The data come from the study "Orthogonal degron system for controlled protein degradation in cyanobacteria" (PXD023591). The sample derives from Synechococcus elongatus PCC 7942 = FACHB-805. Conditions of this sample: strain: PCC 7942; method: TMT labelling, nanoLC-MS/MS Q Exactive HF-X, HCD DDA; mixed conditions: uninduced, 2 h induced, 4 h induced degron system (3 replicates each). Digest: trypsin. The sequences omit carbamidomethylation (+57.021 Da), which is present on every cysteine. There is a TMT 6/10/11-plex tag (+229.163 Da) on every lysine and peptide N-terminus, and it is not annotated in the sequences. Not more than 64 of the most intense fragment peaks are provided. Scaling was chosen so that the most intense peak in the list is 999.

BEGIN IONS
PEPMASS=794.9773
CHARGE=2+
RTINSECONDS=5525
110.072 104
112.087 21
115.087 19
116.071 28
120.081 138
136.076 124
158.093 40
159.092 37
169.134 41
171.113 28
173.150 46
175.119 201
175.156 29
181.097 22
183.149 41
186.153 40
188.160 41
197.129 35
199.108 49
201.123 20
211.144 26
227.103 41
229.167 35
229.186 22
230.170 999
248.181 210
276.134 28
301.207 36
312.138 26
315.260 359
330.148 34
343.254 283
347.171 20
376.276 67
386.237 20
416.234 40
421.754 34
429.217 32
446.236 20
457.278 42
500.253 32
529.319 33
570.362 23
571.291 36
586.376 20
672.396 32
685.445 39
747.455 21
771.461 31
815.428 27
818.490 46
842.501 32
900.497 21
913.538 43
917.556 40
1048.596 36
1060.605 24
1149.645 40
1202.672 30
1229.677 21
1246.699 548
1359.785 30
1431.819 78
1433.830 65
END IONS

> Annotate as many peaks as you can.
y_1 = 175.119 | y_6 = 747.455 | y_7 = 818.490 | y_8 = 917.556 | y_9 = 1048.596 | y_10 = 1149.645 | y_11 = 1246.699 | b_1 = 343.254 | b_4 = 672.396 | b_5 = 771.461 | b_6 = 842.501 | b_7 = 913.538 | b_8 = 1060.605 | y_1-NH3 = 158.093 | y_11-NH3 = 1229.677 | a_1 = 315.260 | int(VA) = 171.113 | int(PT-H2O) = 181.097 | int(PT) = 199.108 | int(FQ) = 276.134 | int(PTM-H2O) = 312.138 | int(PTM) = 330.148 | int(AFQ) = 347.171 | int(PTMV) = 429.217 | int(PTMVA) = 500.253 | int(PTMVAA) = 571.291 | imm. R-NH3 = 112.087 | imm. F = 120.081 | cleaved tag = 230.170

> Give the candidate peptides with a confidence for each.
IPTMVAAFQLIR (99%)

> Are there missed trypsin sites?
Count: 0.

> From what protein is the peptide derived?
Citrate synthase (Synpcc7942_0612, Q31QM5), residues 132 to 143; it is shared, with other genes numbering 1.

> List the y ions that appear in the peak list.
y1, y6, y7, y8, y9, y10 and y11.